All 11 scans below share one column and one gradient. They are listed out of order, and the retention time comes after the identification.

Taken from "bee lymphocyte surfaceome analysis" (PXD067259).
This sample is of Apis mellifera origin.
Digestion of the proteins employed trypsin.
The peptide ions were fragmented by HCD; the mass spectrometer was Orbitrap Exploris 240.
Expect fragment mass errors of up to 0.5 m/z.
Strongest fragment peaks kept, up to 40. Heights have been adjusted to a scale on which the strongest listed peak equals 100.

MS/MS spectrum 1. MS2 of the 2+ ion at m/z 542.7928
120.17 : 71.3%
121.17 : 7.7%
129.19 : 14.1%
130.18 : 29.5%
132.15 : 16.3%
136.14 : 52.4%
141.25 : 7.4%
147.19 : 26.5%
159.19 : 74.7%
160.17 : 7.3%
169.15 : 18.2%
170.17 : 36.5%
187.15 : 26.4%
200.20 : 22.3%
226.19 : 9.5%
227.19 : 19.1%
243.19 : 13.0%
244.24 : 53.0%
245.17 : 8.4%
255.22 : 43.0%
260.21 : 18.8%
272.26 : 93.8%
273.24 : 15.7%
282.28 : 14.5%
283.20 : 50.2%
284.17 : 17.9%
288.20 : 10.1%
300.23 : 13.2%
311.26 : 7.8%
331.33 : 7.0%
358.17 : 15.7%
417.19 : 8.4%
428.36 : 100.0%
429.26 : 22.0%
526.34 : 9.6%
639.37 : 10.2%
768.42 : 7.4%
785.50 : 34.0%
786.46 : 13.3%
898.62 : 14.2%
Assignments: y1 +K 147.19, y2 +I 260.21, y3 +A 331.33, y4 +P 428.36, y7 +NQD 785.50, y8 +I 898.62, b2 +WI 300.23, y1-H2O 129.19, y1-NH3 130.18, y2-NH3 243.19, y5-NH3 526.34, y7-NH3 768.42, b2-H2O 282.28, b5-H2O 639.37, a2 272.26, y4 iso1 429.26, y7 iso1 786.46
Possible peptides:
1) WINQDPAIK - 99%
RT: 17.9 min

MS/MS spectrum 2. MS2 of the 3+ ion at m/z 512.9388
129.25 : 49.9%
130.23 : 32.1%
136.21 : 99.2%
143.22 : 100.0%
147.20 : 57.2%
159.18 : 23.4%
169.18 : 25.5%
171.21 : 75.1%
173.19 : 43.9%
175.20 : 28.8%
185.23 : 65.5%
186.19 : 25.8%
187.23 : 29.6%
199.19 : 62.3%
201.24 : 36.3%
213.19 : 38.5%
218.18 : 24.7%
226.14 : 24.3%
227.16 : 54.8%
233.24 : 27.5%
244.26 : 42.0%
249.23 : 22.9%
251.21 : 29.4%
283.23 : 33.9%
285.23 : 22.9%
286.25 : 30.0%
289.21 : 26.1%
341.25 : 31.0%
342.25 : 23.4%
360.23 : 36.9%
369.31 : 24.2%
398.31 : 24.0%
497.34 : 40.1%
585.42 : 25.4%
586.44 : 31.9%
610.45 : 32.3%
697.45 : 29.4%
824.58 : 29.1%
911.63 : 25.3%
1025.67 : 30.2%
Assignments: y1 +K 147.20, y2 +A 218.18, y3 +A 289.21, y4 +A 360.23, y5 +H 497.34, y5^2 249.23, y6 +L 610.45, y8 +TL 824.58, y9 +S 911.63, y10 +N 1025.67, b2 +VA 171.21, b3 +D 286.25, y1-H2O 129.25, y2-NH3 201.24, a2 143.22
Possible peptides:
1) VADPENSTLLHAAAK - 99%
RT: 18.3 min

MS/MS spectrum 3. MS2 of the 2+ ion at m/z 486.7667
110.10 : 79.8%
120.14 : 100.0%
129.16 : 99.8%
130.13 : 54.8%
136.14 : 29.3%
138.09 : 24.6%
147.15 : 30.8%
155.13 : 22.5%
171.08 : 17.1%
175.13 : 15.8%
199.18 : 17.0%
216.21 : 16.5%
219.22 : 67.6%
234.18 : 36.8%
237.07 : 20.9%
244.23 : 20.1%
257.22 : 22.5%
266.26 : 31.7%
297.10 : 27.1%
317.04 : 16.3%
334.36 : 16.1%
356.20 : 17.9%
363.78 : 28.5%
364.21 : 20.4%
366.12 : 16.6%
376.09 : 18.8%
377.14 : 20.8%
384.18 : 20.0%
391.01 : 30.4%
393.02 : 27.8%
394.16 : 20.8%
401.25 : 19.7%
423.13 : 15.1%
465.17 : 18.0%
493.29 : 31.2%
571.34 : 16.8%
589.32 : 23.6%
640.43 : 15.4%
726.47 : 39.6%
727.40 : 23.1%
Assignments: y1 +K 147.15, y2 +S 234.18, y5 +QQV 589.32, y6 +H 726.47, y6^2 363.78, b3 +FVH 384.18, b5 +QQ 640.43, y1-H2O 129.16, y2-H2O 216.21, y5-H2O 571.34, b3-H2O 366.12, a2 219.22, a3 356.20, imm(H) 110.10, y6 iso1 727.40
Possible peptides:
1) FVHQQVSK - 99%
RT: 7.1 min

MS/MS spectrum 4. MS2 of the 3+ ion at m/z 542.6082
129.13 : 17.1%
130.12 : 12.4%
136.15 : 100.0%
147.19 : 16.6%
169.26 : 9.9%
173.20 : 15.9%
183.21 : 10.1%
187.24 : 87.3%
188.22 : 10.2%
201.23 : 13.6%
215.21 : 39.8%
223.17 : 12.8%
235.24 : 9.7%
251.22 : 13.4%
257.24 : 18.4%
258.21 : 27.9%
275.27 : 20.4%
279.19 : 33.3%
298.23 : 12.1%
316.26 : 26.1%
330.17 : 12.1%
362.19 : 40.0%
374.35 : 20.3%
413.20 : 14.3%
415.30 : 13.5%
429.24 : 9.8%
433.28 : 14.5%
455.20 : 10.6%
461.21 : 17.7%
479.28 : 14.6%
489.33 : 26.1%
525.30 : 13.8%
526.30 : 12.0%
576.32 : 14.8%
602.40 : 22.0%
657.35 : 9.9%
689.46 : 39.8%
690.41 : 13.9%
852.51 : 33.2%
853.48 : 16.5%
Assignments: y1 +K 147.19, y2 +Q 275.27, y3 +V 374.35, y4 +D 489.33, y5 +I 602.40, y6 +S 689.46, y7 +Y 852.51, b2 +TI 215.21, b4 +MD 461.21, b5 +D 576.32, y1-H2O 129.13, y2-H2O 257.24, y2-NH3 258.21, b6-H2O 657.35, a2 187.24, a4 433.28, imm(Y) 136.15, y6 iso1 690.41, y7 iso1 853.48
Possible peptides:
1) TIMDDVVYSIDVQK - 99%
RT: 44.0 min

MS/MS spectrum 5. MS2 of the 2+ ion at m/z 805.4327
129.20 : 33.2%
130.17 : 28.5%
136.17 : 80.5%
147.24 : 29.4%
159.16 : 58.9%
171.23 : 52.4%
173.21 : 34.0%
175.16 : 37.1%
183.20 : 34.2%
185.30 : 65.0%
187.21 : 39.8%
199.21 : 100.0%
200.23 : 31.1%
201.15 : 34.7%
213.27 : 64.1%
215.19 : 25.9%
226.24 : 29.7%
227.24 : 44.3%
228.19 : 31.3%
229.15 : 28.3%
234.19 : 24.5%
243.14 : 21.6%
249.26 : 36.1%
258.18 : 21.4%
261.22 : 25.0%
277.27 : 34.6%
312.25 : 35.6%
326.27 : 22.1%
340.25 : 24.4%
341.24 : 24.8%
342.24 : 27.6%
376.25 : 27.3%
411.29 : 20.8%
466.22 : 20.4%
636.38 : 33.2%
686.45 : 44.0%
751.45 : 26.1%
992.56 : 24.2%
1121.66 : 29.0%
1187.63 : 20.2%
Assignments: y1 +R 175.16, y5 636.38, y6 +D 751.45, y8 +QL 992.56, y9 +E 1121.66, b2 +LV 213.27, b3 +Y 376.25, a2 185.30, imm(Y) 136.17
Possible peptides:
1) LVYLEQLDLSFNR - 99%
RT: 48.5 min

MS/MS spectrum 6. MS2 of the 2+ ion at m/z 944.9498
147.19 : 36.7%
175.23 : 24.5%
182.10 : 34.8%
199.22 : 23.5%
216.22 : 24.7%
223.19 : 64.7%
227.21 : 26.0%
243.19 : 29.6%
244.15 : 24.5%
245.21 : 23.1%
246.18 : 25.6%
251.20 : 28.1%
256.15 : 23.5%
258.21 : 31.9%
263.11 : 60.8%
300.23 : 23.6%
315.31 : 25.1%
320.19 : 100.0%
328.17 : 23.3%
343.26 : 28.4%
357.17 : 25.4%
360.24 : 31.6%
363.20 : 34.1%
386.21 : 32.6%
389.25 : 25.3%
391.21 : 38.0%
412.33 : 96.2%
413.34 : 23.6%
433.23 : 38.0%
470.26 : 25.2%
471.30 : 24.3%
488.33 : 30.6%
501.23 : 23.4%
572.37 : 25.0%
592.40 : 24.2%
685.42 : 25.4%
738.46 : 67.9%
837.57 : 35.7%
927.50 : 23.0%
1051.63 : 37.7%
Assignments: y1 +K 147.19, y2 +V 246.18, y3 +N 360.24, y4 +Q 488.33, y6 +SY 738.46, y7 +V 837.57, y9 +TI 1051.63, b2 +DM[Oxidation] 263.11, b3 +G 320.19, b4 +A 391.21, y3-NH3 343.26, y4-H2O 470.26, a4 363.20
Possible peptides:
1) DM[Oxidation]GASSTTATIVSYQNVK - 99%
RT: 24.0 min

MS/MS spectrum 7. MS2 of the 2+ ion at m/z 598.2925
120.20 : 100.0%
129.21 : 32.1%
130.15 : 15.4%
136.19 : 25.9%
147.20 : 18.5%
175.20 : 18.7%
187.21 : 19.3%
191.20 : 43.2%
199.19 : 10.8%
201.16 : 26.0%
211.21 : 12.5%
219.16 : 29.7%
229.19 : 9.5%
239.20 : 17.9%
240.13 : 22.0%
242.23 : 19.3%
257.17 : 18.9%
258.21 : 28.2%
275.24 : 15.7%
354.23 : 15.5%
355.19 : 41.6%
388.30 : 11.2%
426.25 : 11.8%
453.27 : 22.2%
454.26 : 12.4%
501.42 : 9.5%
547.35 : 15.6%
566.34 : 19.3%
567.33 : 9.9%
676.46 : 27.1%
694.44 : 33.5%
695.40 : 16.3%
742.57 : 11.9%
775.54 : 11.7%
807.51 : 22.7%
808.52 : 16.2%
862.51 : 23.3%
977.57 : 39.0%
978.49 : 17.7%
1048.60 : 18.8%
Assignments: y1 +R 175.20, y4 +QLM 547.35, y5 +E 676.46, y6 +V 775.54, y6^2 388.30, y7 +S 862.51, y8 +D 977.57, y9 +A 1048.60, b2 +FA 219.16, b2-H2O 201.16, a2 191.20, y8 iso1 978.49
Possible peptides:
1) FADSVEQLMR - 99%
RT: 31.5 min

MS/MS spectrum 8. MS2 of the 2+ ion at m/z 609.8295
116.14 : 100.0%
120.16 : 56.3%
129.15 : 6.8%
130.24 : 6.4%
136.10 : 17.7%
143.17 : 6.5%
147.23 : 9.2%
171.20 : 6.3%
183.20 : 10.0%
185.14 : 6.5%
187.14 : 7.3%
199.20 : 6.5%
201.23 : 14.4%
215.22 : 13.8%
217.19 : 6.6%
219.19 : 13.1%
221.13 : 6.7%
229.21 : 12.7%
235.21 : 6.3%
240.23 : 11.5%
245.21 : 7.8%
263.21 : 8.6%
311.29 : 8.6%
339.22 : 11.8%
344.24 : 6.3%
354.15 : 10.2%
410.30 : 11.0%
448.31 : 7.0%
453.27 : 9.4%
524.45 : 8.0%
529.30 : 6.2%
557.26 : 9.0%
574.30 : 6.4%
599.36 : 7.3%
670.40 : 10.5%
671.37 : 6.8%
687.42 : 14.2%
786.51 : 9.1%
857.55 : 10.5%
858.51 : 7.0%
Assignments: y1 +P 116.14, y2 +V 215.22, b2 +IG 171.20, b4 +YN 448.31, b7 +PAA 687.42, b8 +V 786.51, b9 +A 857.55, y3-H2O 344.24, b6-NH3 599.36, b7-NH3 670.40, a2 143.17, imm(F) 120.16, imm(Y) 136.10, b9 iso1 858.51
Possible peptides:
1) IGYNPAAVAFVP - 99%
RT: 44.5 min

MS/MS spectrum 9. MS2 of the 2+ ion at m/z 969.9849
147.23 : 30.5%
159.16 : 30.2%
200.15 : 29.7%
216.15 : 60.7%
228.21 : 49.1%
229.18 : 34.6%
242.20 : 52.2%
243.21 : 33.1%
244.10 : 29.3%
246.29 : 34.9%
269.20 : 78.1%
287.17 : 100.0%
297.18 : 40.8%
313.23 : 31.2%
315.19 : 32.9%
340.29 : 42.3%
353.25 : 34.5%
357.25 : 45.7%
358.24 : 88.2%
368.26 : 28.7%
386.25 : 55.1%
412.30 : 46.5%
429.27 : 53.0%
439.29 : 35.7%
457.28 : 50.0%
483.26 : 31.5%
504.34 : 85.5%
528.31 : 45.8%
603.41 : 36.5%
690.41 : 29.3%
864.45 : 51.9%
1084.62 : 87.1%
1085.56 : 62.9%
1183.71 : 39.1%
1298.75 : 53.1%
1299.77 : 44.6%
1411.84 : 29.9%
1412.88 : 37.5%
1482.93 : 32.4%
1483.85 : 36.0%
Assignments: y1 +K 147.23, y2 +V 246.29, y4 +EE 504.34, y5 +V 603.41, y6 +S 690.41, y8 +SS 864.45, y10 +GY 1084.62, y11 +V 1183.71, y12 +D 1298.75, y13 +L 1411.84, y14 +A 1482.93, b2 +AS 159.16, b3 +Q 287.17, b4 +V 386.25, b5 +A 457.28, b6 +A 528.31, y2-H2O 228.21, b3-H2O 269.20, b4-H2O 368.26, b5-H2O 439.29, a5 429.27, a4 or y3-NH3 358.24, y10 iso1 1085.56, y12 iso1 1299.77, y14 iso1 1483.85
Possible peptides:
1) ASQVAALDVGYSSSVEEVK - 99%
RT: 31.3 min

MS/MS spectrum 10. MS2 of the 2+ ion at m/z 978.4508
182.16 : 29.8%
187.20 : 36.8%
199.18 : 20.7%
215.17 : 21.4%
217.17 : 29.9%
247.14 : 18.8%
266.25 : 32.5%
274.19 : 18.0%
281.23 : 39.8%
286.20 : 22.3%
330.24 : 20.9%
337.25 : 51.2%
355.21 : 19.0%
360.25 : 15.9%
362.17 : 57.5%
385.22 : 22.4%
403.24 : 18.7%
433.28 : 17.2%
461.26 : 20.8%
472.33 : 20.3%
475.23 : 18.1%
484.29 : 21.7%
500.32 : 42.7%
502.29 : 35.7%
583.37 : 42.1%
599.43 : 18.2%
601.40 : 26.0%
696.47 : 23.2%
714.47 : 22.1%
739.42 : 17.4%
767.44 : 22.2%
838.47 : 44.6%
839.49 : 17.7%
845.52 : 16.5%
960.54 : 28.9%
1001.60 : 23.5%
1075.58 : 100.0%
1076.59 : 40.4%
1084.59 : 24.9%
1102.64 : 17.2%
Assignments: y1 +Y 182.16, y2 +V 281.23, b3 +VGE 286.20, b5 +SE 502.29, b6 +P 599.43, b7 +P 696.47, b8 +A 767.44, b9 +A 838.47, b10 +Y 1001.60, b11 +T 1102.64, b4-H2O 355.21, b5-H2O 484.29, b11-H2O 1084.59, a8 739.42, b9 iso1 839.49
Possible peptides:
1) VGESEPPAAYTIMDDVVY - 99%
RT: 48.2 min

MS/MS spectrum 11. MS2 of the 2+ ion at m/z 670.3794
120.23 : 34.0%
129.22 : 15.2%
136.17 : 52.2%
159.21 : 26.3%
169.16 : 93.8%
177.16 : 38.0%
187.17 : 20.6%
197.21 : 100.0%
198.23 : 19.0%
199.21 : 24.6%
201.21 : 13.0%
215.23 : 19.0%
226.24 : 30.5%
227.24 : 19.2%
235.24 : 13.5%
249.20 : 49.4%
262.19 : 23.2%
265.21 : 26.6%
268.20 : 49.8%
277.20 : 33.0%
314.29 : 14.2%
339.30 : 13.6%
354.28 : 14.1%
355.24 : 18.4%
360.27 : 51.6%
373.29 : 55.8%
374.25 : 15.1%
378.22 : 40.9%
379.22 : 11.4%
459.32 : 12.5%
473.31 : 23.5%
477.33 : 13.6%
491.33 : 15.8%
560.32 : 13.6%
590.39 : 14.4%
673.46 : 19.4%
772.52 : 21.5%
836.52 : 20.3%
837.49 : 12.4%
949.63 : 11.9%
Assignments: y2 +AS 177.16, y4 +PV 373.29, b2 +LY 277.20, b3 +T 378.22, b4 +L 491.33, b5 +V 590.39, y2-H2O 159.21, y4-H2O 355.24, b3-H2O 360.27, b4-H2O 473.31, b6-H2O 673.46, b7-H2O 836.52, b8-H2O 949.63, a2 249.20, imm(Y) 136.17, y4 iso1 374.25, b3 iso1 379.22, b7-H2O iso1 837.49
Possible peptides:
1) LYTLVTYIPVAS - 99%
RT: 48.5 min